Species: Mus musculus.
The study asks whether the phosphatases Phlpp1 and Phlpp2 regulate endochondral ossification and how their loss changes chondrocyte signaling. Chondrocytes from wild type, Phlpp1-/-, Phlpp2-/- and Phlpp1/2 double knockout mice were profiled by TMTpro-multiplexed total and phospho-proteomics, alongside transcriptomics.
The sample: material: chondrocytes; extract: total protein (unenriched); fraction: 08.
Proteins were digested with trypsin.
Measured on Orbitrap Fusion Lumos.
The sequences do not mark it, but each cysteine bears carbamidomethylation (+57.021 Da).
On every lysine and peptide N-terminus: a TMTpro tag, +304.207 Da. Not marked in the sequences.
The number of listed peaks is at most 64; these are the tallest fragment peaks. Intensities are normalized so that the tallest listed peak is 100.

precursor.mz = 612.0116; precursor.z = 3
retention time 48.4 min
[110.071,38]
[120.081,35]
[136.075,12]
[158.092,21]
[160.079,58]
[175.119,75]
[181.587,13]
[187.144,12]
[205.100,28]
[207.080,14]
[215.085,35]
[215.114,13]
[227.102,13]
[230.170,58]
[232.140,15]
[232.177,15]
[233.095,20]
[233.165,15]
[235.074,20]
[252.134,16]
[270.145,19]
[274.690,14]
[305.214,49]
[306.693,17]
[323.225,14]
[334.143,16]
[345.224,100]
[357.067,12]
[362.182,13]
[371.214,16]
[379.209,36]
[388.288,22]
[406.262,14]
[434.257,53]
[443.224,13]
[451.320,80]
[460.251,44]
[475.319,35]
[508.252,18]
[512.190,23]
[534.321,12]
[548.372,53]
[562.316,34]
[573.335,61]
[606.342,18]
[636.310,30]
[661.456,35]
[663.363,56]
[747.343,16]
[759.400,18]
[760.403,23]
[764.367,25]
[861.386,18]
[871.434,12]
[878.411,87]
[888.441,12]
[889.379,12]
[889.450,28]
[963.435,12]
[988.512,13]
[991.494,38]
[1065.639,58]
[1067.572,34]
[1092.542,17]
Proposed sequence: ATEGPEAAGPTPK
ID confidence: 98%
Modifications: only the fixed ones; Intensity explained: 16%; Cleavages seen: 5 of 12; Taxon: Mus musculus; Precursor neutral mass: 1833.013 Da
Assignments:
ion	m/z
y1	451.320
b4	663.363
y2	548.372
whole tag	305.214
b6	889.450
b3	606.342
y2^2+	274.690